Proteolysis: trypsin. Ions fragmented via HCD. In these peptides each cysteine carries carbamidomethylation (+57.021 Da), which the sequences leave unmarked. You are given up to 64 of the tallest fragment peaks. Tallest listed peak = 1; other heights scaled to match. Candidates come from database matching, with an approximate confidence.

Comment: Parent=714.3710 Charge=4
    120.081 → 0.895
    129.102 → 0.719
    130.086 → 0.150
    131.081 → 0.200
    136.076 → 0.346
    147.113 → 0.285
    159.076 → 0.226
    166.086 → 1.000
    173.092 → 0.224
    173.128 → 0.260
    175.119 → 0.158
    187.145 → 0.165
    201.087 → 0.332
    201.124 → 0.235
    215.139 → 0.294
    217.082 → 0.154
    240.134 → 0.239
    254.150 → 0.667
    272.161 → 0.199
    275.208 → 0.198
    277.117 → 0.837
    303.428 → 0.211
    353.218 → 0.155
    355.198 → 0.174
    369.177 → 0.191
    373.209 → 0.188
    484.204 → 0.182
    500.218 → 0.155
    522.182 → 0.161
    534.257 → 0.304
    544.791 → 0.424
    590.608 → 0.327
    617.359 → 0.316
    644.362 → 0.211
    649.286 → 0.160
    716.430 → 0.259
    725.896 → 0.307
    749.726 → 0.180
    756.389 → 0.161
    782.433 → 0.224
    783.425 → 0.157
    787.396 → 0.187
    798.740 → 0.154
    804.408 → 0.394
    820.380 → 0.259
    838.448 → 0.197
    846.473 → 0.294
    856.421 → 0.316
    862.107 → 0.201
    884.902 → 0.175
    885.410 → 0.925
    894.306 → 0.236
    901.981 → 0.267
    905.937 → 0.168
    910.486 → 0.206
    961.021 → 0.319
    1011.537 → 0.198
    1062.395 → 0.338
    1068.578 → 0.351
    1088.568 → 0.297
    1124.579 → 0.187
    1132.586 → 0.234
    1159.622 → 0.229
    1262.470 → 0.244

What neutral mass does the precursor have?
2853.455 Da, obtained as 4 × (m/z − 1.00728).

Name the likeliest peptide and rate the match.
ASITAM[+15.9949]QNTTQQIYKDQSLVNVEKK - 0.99

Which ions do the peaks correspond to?
129.102: y1-H2O
254.150: b3-H2O
804.408: y20(3+)
1068.578: y18(2+)
136.076: imm(Y)
961.021: y16(2+)
617.359: y5
725.896: y12(2+)
846.473: y14(2+)
147.113: y1
901.981: y15-NH3(2+)
716.430: y6
1132.586: y19(2+)
1159.622: y10
159.076: b2
782.433: y13(2+)
644.362: y11(2+)
910.486: y15(2+)
131.081: a2
272.161: b3
275.208: y2
1011.537: y17(2+)
373.209: b4
355.198: b4-H2O
905.937: b16(2+)
130.086: y1-NH3

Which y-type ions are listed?
y1, y2, y5, y6, y10, y11, y12, y13, y14, y15, y16, y17, y18, y19 and y20.

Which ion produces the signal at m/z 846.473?
m/z 846.473 = y14(2+); the last 14 residues (QIYKDQSLVNVEKK), charge 2+.

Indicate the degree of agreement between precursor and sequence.
Error +0.2 ppm vs. calculated m/z 714.3708.